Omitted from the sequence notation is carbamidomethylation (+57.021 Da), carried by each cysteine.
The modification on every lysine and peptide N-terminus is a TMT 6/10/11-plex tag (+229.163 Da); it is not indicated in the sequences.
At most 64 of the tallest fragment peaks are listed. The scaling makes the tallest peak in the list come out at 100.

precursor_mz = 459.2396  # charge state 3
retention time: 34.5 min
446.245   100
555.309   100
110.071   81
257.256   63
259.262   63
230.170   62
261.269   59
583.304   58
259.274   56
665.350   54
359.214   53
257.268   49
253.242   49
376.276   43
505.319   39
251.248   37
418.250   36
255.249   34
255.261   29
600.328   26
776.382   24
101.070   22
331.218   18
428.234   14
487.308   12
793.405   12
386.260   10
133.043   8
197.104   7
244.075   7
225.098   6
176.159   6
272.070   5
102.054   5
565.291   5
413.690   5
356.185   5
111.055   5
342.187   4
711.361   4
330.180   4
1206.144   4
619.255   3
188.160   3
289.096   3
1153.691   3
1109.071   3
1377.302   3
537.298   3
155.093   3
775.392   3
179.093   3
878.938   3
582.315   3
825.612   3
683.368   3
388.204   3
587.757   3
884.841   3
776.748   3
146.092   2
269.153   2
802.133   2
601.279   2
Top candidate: ESHAGCEK (prob. 99%)
Modified residues: only the fixed ones; Calculated mass: 1374.6967 Da; Share of listed intensity explained: 56%; Bonds covered: 6 of 7; From protein: Albumin (ALB, P02769); Location: 81-88; Order taken from the database: A4-G5
Annotation: 376.276: y1 | 505.319: y2 | 665.350: y3 | 793.405: y5 | 359.214: b1 | 446.245: b2 | 583.304: b3 | 711.361: b5 | 356.185: b5^2 | 487.308: y2-18 | 775.392: y5-18 | 776.382: y5-17 | 388.204: y5-18^2 | 428.234: b2-18 | 565.291: b3-18 | 331.218: a1 | 418.250: a2 | 555.309: a3 | 683.368: a5 | 197.104: internal SH-28 | 225.098: internal SH | 289.096: internal AGC | 102.054: immonium E | 110.071: immonium H | 133.043: immonium C(cam) | 230.170: whole tag

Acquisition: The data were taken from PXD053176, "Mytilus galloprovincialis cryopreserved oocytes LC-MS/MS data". Species sampled: Mytilus galloprovincialis. Peptides were generated by digestion with trypsin. Measured on LTQ Orbitrap Elite.